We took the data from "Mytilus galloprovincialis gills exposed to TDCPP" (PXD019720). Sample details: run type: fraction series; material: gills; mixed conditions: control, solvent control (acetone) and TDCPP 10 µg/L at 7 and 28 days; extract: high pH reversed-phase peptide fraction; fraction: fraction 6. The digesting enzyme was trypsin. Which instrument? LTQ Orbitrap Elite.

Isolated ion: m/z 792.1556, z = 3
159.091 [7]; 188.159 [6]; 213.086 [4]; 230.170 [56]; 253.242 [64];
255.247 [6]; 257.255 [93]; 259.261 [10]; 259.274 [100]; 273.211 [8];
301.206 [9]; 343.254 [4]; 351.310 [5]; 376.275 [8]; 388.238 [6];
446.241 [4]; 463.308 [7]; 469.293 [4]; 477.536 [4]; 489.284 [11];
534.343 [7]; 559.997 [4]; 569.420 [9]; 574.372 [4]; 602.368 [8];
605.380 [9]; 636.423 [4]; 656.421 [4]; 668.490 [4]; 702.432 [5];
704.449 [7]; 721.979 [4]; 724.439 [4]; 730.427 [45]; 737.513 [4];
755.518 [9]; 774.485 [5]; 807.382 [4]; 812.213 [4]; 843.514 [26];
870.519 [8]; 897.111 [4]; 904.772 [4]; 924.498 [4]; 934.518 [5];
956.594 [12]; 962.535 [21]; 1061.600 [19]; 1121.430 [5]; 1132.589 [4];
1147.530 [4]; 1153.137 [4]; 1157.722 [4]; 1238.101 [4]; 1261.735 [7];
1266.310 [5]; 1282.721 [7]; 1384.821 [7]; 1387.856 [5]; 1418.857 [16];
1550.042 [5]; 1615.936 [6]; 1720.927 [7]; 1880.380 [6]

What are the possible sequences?
1. (tmt)-ASTIQIIK(tmt)VEEVAASK(tmt) (prob. 99%)

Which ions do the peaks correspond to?
tag ion (230.170) | a1 (273.211) | b1 (301.206) | y1 (376.275) | b2 (388.238) | y2 (463.308) | b3 (489.284) | y3 (534.343) | a4 (574.372) | b4 (602.368) | y4 (605.380) | a5 (702.432) | y5 (704.449) | b5 (730.427) | b6 (843.514) | b7 (956.594) | y7 (962.535) | y8 (1061.600) | y9 (1418.857)

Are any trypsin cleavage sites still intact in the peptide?
The enzyme failed to cut after K8, giving a count of 1.

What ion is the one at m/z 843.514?
m/z 843.514 is b6: the first 6 residues (ASTIQI), charge 1+.

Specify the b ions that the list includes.
b1, b2, b3, b4, b5, b6 and b7.